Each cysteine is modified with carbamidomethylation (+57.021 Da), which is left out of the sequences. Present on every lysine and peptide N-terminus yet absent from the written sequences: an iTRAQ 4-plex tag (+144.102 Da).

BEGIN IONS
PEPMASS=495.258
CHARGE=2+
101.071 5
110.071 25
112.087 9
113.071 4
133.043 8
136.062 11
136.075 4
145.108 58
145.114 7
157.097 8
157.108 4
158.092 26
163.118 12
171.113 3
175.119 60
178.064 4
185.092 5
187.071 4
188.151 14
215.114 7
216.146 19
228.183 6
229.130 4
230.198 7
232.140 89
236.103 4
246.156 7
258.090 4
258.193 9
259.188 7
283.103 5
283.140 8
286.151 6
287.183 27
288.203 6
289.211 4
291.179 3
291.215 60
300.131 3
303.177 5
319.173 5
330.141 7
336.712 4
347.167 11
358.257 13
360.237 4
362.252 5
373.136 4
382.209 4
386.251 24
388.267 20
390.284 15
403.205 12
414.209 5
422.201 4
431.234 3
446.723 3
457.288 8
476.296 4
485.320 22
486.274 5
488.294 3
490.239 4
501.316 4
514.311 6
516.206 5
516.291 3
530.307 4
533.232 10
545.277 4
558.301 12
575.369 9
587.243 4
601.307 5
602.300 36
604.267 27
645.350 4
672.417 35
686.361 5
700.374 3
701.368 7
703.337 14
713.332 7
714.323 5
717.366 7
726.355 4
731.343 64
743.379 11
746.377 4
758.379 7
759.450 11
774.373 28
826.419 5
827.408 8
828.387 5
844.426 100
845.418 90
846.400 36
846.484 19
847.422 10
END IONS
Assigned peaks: 175.119: y1 +R | 232.140: y2 +G | 347.167: y3 +D | 533.232: y5 +GE | 604.267: y6 +A | 703.337: y7 +V | 774.373: y8 +A | 216.146: b1 +A | 287.183: b2 +A | 386.251: b3 +V | 457.288: b4 +A | 514.311: b5 +G | 758.379: b7 +ED | 157.108: y1-H2O | 158.092: y1-NH3 | 215.114: y2-NH3 | 330.141: y3-NH3 | 516.206: y5-NH3 | 587.243: y6-NH3 | 188.151: a1 | 259.188: a2 | 358.257: a3 | 373.136: internal AGED | 112.087: R-NH3 immonium | 145.108: tag ion
Proposed peptide: AAVAGEDGR
Match confidence: 99%
Runners-up: none close
PTMs: only the fixed ones; Formula: C37[13C]3H68N13[15N]O15; Backbone bonds with an ion: 8 of 8; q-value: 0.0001; Source protein: Heterogeneous nuclear ribonucleoproteins C1/C2 (Hnrnpc, Q9Z204); Position in protein: 65-73; Species: Mus musculus

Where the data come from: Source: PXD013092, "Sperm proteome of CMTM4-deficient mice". Organism: Mus musculus. Recorded for this sample: material: sperm; itraq mix: Cmtm4 knockout and wild type. Digest: trypsin. Spectra from Q Exactive.